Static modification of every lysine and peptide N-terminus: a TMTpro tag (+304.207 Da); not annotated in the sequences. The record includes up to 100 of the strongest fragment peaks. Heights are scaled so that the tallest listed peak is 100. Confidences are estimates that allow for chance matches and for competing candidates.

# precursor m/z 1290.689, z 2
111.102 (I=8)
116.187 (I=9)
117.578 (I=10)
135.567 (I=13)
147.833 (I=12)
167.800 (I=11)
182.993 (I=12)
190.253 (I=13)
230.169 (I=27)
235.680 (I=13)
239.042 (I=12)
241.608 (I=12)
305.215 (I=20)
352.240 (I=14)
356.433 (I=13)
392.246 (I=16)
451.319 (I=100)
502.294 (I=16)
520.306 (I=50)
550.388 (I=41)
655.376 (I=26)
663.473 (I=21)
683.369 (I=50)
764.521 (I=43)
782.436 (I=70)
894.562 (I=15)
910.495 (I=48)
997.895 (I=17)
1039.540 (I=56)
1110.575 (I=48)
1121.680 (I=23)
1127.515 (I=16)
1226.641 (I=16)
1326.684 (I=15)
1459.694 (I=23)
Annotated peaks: 305.22: intact tag | 392.25: b1 | 451.32: y1 | 502.29: b2-H2O | 520.31: b2 | 550.39: y2 | 655.38: a3 | 663.47: y3 | 683.37: b3 | 764.52: y4 | 782.44: b4 | 910.50: b5 | 1039.54: b6 | 1110.58: b7 | 1121.68: y7 | 1459.69: b10
Match: SQYVQEASFDEVETLVK (almost certain, 99%)
Explained intensity: 72% | Backbone bonds with an ion: 12 of 16 | Protein match: Afamin (Afm, O89020) | Residues: 52-68 | Protein's organism: Mus musculus | Order not fixed by the main ion series: S8-D10, E11-E13

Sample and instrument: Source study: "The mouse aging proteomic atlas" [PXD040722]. In terms of species, the sample is from Mus musculus. Recorded for this sample: strain: C57BL/6J; genotype: wild type; mixed in run: ages 6, 15, 24 and 30 months. enzyme=trypsin. Run on Orbitrap Fusion Lumos.